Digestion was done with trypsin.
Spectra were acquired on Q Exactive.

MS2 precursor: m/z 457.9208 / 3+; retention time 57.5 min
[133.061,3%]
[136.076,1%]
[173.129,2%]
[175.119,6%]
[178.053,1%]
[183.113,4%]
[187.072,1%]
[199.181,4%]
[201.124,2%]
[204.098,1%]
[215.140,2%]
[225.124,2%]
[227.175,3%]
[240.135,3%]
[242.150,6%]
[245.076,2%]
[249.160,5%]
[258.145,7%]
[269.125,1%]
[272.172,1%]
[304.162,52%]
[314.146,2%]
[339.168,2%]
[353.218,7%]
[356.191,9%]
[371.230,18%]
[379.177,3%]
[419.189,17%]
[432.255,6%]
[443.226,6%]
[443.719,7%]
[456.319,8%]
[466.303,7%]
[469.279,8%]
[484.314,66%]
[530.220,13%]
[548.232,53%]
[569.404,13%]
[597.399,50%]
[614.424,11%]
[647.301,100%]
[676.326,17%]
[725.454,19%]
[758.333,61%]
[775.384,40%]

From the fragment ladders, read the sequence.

Precursor at m/z 457.9208 and 3+, hence neutral mass 1370.741 Da.

y series read C-terminus first; origin at water plus a proton (19.018):
y1 175.119: +156.101 = R
y2 304.162: +129.043 = E
y3 419.189: +115.027 = D
y4 548.232: +129.043 = E
y5 647.301: +99.069 = V
Difference between MH+ and the last y ion: 724.45 = residues left unassigned

Take a proton (1.007) as the start and read the b series from the N-terminus:
b2 258.145: +257.138 = maybe E + K, or R + T; order not shown
b3 371.230: +113.085 = L/I
b4 484.314: +113.084 = L/I
b5 597.399: +113.085 = L/I
b6 725.454: +128.055 = Q

Reading, N- to C-terminus: {257.138}LLLQVEDER (unresolved stretches are given as masses). Mass does not tell L from I, so L stands for either.

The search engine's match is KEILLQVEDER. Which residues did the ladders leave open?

257.138: KE, 257.138 by calculation
The whole peptide comes to 1370.741 Da, against 1370.741 measured.

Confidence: 0.99
Fragment matches: y1 = 175.119 | int. IL-CO = 199.181 | int. IL = 227.175 | b2-H2O = 240.135 | int. LQ = 242.150 | int. ED = 245.076 | b2 = 258.145 | y2 = 304.162 | b3-H2O = 353.218 | b3 = 371.230 | y6-H2O++ = 379.177 | y3 = 419.189 | a4 = 456.319 | b4-H2O = 466.303 | b4 = 484.314 | y4-H2O = 530.220 | y4 = 548.232 | a5 = 569.404 | b5 = 597.399 | y5 = 647.301 | b6 = 725.454 | y6-NH3 = 758.333